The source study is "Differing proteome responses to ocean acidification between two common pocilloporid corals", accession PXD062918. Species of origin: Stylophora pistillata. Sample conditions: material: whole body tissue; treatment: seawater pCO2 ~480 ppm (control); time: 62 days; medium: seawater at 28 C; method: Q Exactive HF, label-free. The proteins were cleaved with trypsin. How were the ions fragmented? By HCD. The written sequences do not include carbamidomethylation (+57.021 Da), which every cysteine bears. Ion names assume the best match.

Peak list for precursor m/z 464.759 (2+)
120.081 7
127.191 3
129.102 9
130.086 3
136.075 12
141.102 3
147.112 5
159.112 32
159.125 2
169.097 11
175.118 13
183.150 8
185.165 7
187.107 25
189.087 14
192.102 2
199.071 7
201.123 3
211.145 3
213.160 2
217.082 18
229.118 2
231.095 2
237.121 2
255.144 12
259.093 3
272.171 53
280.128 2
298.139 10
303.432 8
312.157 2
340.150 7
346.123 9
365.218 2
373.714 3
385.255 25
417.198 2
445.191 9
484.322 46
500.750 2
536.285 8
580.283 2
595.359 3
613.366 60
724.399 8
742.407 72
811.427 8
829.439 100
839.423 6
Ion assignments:
- 159.11: a2
- 169.10: b2-H2O
- 175.12: y1
- 183.15: int(LP-CO)
- 185.17: int(VL-CO)
- 187.11: b2
- 189.09: int(SE-CO)
- 199.07: int(SE-H2O)
- 201.12: int(EV-CO)
- 211.15: int(LP)
- 213.16: int(VL)
- 217.08: int(SE)
- 229.12: int(EV)
- 231.10: int(EE-CO)
- 255.14: y2-NH3
- 259.09: int(EE)
- 272.17: y2
- 298.14: b3-H2O
- 346.12: int(SEE)
- 385.26: y3
- 417.20: a4
- 445.19: b4
- 484.32: y4
- 595.36: y5-H2O
- 613.37: y5
- 724.40: y6-H2O
- 742.41: y6
- 811.43: y7-H2O
- 829.44: y7
Proposed peptides:
  VSEEVLPR | 50%
  VSEEVIPR | 50%
Neutral mass: 927.503 Da